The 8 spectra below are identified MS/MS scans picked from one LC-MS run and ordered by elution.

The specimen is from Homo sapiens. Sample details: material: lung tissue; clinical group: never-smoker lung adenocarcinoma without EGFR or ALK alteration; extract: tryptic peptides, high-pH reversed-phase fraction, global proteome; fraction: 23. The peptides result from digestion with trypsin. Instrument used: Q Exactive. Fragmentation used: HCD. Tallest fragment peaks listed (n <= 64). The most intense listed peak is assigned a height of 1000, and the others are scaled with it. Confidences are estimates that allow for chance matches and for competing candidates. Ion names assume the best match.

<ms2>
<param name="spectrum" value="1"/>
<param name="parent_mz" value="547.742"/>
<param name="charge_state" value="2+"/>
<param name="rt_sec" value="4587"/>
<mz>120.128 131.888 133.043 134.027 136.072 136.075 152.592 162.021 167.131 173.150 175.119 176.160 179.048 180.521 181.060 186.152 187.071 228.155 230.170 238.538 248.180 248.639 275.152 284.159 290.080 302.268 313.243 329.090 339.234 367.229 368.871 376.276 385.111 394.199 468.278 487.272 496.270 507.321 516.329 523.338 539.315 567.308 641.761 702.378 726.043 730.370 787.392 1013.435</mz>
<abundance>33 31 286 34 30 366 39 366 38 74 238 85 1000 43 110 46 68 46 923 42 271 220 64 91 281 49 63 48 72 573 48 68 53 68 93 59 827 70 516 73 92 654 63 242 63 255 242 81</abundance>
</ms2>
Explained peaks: 179.048 is y1 | 367.229 is b1 | 496.270 is b2 | 567.308 is b3 | 730.370 is b4 | 787.392 is b5 | 394.199 is b5(2+) | 290.080 is y2-H2O | 339.234 is a1 | 468.278 is a2 | 539.315 is a3 | 702.378 is a4 | 187.071 is internal GE | 133.043 is Imm-C(cam) | 136.075 is Imm-Y | 230.170 is intact tag
What it could be:
* (tmt)-HEAYGEC(cam)	99%
Elemental formula: C43[13C]4H68N11[15N]O16S
Bonds covered: 6 of 6
Taxon: Homo sapiens
Cleavage: one end was not made by the enzyme

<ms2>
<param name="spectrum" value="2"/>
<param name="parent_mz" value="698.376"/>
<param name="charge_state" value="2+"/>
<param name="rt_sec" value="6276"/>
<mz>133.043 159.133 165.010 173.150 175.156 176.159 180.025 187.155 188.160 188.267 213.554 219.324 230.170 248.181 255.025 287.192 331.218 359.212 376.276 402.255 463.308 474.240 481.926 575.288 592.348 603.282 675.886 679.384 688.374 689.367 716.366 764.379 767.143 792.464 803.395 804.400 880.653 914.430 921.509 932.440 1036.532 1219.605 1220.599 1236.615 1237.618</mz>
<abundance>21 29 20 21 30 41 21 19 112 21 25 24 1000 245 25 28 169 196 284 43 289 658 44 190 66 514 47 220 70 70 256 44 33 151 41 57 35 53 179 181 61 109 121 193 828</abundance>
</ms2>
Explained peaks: 376.276 is y1 | 463.308 is y2 | 592.348 is y3 | 679.384 is y4 | 792.464 is y5 | 921.509 is y6 | 1036.532 is y7 | 359.212 is b1 | 474.240 is b2 | 603.282 is b3 | 716.366 is b4 | 803.395 is b5 | 932.440 is b6 | 914.430 is b6-H2O | 331.218 is a1 | 575.288 is a3 | 688.374 is a4 | 689.367 is prec-NH3(2+) | 230.170 is intact tag | 804.400 is b5+i
What it could be:
* (tmt)-EDELSESK(tmt) as its M+1 isotope	99%
Elemental formula: C53[13C]8H101N11[15N]2O23
Bonds covered: 7 of 7
Taxon: Homo sapiens

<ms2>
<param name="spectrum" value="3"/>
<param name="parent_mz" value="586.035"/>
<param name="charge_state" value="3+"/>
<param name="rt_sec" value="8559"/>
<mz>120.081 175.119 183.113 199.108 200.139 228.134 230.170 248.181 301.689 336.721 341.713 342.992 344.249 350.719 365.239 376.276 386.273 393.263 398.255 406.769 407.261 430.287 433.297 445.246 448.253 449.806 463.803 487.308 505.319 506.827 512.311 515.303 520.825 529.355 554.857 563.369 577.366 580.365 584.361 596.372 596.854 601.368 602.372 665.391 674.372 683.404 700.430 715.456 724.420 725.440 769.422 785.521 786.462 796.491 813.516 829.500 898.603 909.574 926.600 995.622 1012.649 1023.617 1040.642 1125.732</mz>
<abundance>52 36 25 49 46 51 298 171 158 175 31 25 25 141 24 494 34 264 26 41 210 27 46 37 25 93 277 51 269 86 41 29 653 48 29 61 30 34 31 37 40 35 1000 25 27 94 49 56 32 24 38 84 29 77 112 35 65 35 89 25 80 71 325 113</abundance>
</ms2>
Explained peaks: 376.276 is y1 | 505.319 is y2 | 602.372 is y3 | 301.689 is y3(2+) | 715.456 is y4 | 829.500 is y5 | 386.273 is b1 | 700.430 is b4 | 350.719 is b4(2+) | 813.516 is b5 | 407.261 is b5(2+) | 926.600 is b6 | 463.803 is b6(2+) | 1040.642 is b7 | 520.825 is b7(2+) | 577.366 is b8(2+) | 487.308 is y2-H2O | 584.361 is y3-H2O | 596.372 is b3-NH3 | 683.404 is b4-NH3 | 341.713 is b4-H2O(2+) | 796.491 is b5-NH3 | 398.255 is b5-H2O(2+) | 909.574 is b6-NH3 | 1023.617 is b7-NH3 | 512.311 is b7-NH3(2+) | 785.521 is a5 | 898.603 is a6 | 1012.649 is a7 | 200.139 is internal LN-CO | 228.134 is internal LN | 230.170 is intact tag
What it could be:
* (tmt)-RLNSLLNIPEK(tmt) as its M+1 isotope	99%
Elemental formula: C73[13C]8H141N19[15N]2O21
Bonds covered: 8 of 10
Taxon: Homo sapiens

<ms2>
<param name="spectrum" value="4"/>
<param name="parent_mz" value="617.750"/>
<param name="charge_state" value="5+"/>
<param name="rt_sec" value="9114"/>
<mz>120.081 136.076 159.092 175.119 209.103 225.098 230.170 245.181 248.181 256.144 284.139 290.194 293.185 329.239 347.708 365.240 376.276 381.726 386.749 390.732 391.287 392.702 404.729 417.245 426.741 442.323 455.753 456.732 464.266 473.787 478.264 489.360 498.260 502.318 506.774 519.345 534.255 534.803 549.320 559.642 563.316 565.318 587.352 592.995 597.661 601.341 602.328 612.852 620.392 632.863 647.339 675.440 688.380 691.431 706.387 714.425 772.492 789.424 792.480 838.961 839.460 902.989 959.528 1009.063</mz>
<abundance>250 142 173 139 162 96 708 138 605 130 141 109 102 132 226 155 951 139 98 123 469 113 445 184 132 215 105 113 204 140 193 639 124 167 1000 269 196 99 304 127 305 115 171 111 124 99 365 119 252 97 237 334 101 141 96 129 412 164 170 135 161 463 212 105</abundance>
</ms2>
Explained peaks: 376.276 is y1 | 489.360 is y2 | 245.181 is y2(2+) | 675.440 is y3 | 772.492 is y4 | 386.749 is y4(2+) | 534.255 is b3 | 647.339 is b4 | 392.702 is b5(2+) | 456.732 is b6(2+) | 789.424 is b12(2+) | 838.961 is b13(2+) | 559.642 is b13(3+) | 902.989 is b14(2+) | 602.328 is b14(3+) | 959.528 is b15(2+) | 1009.063 is b16(2+) | 159.092 is Imm-W | 230.170 is intact tag | 839.460 is b13(2+)+i
What it could be:
* (tmt)-SC(cam)GLHQLLRGPEVQLVAHSPWLK(tmt) as its M+1 isotope	99%
Elemental formula: C134[13C]8H229N37[15N]2O35S
Bonds covered: 13 of 22

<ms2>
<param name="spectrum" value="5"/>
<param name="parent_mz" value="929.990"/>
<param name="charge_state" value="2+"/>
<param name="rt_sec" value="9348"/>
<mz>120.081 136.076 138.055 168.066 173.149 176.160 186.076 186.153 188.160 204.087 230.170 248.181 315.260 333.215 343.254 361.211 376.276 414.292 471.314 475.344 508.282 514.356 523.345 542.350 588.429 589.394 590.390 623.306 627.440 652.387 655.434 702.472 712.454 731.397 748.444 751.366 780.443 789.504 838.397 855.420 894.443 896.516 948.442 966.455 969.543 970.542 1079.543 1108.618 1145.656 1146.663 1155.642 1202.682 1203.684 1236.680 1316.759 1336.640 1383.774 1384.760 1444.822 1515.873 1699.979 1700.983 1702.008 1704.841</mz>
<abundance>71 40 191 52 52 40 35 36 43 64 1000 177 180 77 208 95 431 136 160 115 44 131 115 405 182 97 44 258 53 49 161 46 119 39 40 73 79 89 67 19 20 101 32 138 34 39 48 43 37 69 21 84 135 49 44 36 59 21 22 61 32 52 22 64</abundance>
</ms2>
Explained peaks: 376.276 is y1 | 523.345 is y2 | 652.387 is y3 | 780.443 is y4 | 1108.618 is y7 | 1236.680 is y8 | 361.211 is b1 | 508.282 is b2 | 623.306 is b3 | 751.366 is b4 | 838.397 is b5 | 966.455 is b6 | 1079.543 is b7 | 1336.640 is b9 | 948.442 is b6-H2O | 333.215 is a1 | 120.081 is Imm-F | 230.170 is intact tag
What it could be:
* (tmt)-MFDQSQIQEFK(tmt)	99%
Elemental formula: C78[13C]8H133N17[15N]2O24S
Bonds covered: 10 of 10
Cleavage: one end was not made by the enzyme

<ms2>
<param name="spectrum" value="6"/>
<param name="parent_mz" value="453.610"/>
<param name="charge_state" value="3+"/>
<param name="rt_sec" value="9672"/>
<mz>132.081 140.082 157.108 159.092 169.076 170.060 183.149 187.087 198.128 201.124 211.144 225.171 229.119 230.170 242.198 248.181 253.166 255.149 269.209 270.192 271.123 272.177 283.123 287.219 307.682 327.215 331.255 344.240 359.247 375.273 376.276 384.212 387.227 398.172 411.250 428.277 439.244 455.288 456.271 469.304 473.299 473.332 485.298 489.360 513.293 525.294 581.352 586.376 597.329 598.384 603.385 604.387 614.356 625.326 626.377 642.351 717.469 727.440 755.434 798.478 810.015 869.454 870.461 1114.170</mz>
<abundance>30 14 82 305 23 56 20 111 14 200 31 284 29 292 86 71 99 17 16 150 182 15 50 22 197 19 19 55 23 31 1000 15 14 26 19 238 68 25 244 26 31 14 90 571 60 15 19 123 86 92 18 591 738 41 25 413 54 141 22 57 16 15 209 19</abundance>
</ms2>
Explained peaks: 376.276 is y1 | 489.360 is y2 | 604.387 is y3 | 717.469 is y4 | 270.192 is b2 | 456.271 is b3 | 642.351 is b4 | 755.434 is b5 | 870.461 is b6 | 359.247 is y1-NH3 | 586.376 is y3-H2O | 253.166 is b2-NH3 | 439.244 is b3-NH3 | 625.326 is b4-NH3 | 242.198 is a2 | 428.277 is a3 | 614.356 is a4 | 727.440 is a5 | 201.124 is internal LD-CO | 229.119 is internal LD | 159.092 is Imm-W | 230.170 is intact tag
What it could be:
* RLWWLDLK(tmt)	99%
Elemental formula: C64[13C]4H104N15[15N]O13
Bonds covered: 6 of 7
Taxon: Homo sapiens

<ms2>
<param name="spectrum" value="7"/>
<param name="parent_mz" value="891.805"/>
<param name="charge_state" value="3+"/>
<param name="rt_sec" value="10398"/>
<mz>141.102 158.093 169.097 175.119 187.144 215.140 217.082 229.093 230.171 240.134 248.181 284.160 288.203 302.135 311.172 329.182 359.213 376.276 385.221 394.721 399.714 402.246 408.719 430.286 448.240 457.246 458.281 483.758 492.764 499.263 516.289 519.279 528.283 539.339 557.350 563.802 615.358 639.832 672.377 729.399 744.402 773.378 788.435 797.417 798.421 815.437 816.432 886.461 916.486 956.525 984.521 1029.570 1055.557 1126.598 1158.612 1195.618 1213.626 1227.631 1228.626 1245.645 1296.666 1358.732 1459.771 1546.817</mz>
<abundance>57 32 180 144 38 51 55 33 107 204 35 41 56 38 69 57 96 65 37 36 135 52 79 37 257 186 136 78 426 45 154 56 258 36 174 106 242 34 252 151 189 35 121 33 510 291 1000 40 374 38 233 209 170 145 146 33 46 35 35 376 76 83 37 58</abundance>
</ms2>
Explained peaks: 175.119 is y1 | 288.203 is y2 | 402.246 is y3 | 516.289 is y4 | 615.358 is y5 | 744.402 is y6 | 815.437 is y7 | 916.486 is y8 | 1029.570 is y9 | 1158.612 is y10 | 1245.645 is y11 | 1358.732 is y12 | 1459.771 is y13 | 1546.817 is y14 | 359.213 is b1 | 458.281 is b2 | 557.350 is b3 | 672.377 is b4 | 729.399 is b5 | 816.432 is b6 | 984.521 is b8 | 1055.557 is b9 | 1126.598 is b10 | 1213.626 is b11 | 158.093 is y1-NH3 | 385.221 is y3-NH3 | 499.263 is y4-NH3 | 399.714 is y7-NH3(2+) | 1227.631 is y11-H2O | 1228.626 is y11-NH3 | 539.339 is b3-H2O | 798.421 is b6-H2O | 1195.618 is b11-H2O | 1296.666 is b12-H2O | 430.286 is a2 | 788.435 is a6 | 956.525 is a8 | 141.102 is internal PA-CO | 169.097 is internal PA | 187.144 is internal TI-CO | 215.140 is internal TI | 217.082 is internal SE | 229.093 is internal NN | 240.134 is internal PAA | 302.135 is internal TAE | 311.172 is internal PAAA | 230.171 is intact tag
What it could be:
* (tmt)-EVVDGSPAAASTISEITAEVNNLR as its M+1 isotope	99%
Elemental formula: C110[13C]4H191N30[15N]O42
Bonds covered: 22 of 23
Taxon: Homo sapiens

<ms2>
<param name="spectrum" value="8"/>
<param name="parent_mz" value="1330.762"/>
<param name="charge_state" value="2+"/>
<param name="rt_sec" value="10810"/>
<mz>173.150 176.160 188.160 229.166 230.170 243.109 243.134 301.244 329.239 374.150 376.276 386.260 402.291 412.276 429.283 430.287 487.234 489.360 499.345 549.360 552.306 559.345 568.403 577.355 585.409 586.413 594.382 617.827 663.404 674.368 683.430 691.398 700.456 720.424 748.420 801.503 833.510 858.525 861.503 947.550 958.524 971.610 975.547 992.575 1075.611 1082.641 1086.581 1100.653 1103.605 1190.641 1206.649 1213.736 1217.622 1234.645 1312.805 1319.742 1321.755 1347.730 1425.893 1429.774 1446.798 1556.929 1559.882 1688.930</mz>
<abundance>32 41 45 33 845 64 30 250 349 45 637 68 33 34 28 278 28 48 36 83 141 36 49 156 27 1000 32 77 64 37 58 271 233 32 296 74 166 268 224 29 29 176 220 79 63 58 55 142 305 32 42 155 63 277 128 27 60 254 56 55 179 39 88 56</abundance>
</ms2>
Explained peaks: 376.276 is y1 | 489.360 is y2 | 586.413 is y3 | 700.456 is y4 | 801.503 is y5 | 858.525 is y6 | 971.610 is y7 | 1100.653 is y8 | 1213.736 is y9 | 1312.805 is y10 | 1425.893 is y11 | 1556.929 is y12 | 329.239 is b1 | 430.287 is b2 | 577.355 is b3 | 691.398 is b4 | 748.420 is b5 | 861.503 is b6 | 975.547 is b7 | 1103.605 is b8 | 1234.645 is b9 | 1347.730 is b10 | 1446.798 is b11 | 1559.882 is b12 | 1688.930 is b13 | 568.403 is y3-H2O | 683.430 is y4-NH3 | 1082.641 is y8-H2O | 947.550 is y15-H2O(2+) | 412.276 is b2-H2O | 559.345 is b3-H2O | 674.368 is b4-NH3 | 958.524 is b7-NH3 | 1086.581 is b8-NH3 | 1217.622 is b9-NH3 | 1429.774 is b11-NH3 | 301.244 is a1 | 402.291 is a2 | 549.360 is a3 | 663.404 is a4 | 720.424 is a5 | 833.510 is a6 | 1075.611 is a8 | 1206.649 is a9 | 1319.742 is a10 | 1321.755 is prec-NH3(2+) | 243.109 is internal NQ | 243.134 is internal IE | 374.150 is internal NQM | 487.234 is internal LNQM | 230.170 is intact tag
What it could be:
* (tmt)-VTFNGLNQMIVIELGTNPLK(tmt) as its M+1 isotope	99%
Elemental formula: C115[13C]8H205N27[15N]2O33S
Bonds covered: 19 of 19
Taxon: Homo sapiens